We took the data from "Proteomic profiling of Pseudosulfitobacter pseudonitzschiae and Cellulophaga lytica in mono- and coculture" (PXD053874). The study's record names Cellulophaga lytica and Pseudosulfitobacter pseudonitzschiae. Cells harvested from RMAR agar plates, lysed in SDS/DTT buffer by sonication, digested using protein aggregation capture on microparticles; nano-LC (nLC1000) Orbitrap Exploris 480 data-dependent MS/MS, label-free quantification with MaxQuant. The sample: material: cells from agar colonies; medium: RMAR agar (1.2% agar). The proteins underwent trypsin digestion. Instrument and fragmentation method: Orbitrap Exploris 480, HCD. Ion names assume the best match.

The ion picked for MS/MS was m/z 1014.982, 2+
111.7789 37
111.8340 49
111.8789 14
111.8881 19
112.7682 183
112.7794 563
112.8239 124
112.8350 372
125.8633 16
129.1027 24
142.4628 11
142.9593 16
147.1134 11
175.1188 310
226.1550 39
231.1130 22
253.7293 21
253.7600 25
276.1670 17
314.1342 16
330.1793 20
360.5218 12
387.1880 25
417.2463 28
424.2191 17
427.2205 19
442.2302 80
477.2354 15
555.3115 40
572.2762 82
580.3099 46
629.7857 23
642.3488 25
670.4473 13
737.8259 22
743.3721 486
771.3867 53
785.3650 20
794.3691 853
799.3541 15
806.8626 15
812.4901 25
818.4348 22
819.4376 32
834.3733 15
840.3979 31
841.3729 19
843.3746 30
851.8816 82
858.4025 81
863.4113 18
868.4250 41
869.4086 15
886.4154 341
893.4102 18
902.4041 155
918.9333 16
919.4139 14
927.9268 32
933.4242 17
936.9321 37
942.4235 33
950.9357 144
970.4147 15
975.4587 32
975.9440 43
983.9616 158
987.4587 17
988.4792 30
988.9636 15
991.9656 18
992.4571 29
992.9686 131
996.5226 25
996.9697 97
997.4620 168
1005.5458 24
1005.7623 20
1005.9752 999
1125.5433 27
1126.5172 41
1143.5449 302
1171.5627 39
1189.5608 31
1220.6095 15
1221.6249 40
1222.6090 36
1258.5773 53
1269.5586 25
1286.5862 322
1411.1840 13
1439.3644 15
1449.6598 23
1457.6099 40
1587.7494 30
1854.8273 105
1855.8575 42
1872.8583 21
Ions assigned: y1 175.1188, y3 417.2463, y4 580.3099, y5 743.3721, y6 858.4025, y8 1143.5449, y8²⁺ 572.2762, y9 1258.5773, y9²⁺ 629.7857, y11²⁺ 737.8259, y12 1587.7494, y12²⁺ 794.3691, y13²⁺ 851.8816, y14²⁺ 902.4041, y15²⁺ 950.9357, b2 226.1550, b4 442.2302, b5 555.3115, b6 642.3488, b7 771.3867, b8 886.4154, b10 1171.5627, b11 1286.5862, b12 1449.6598, b13²⁺ 806.8626, b14²⁺ 863.4113, b15 1854.8273, b15²⁺ 927.9268, y6-H2O 840.3979, y6-NH3 841.3729, y8-H2O 1125.5433, y8-NH3 1126.5172, y11-NH3 1457.6099, y12-H2O²⁺ 785.3650, y13-NH3²⁺ 843.3746, y14-H2O²⁺ 893.4102, y15-NH3²⁺ 942.4235, b4-H2O 424.2191, b9-H2O 997.4620, b11-NH3 1269.5586, b15-NH3²⁺ 919.4139, precursor-H2O²⁺ 1005.9752, internal-PTD 314.1342, internal-PTDL 427.2205
What it could be:
- KPTDLSEDERDYYLER (almost certain, 99%)
Formula: C87H133N23O33
Calculated monoisotopic mass: 2027.9436 Da
Explained intensity: 66%
Bonds covered: 14 of 15
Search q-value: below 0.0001
Protein match: succinate dehydrogenase (Celly_1407, F0RHX0)
Protein's organism: Cellulophaga lytica
Precursor neutral mass: 2027.949 Da
Order not shown by the fragments: E9-R10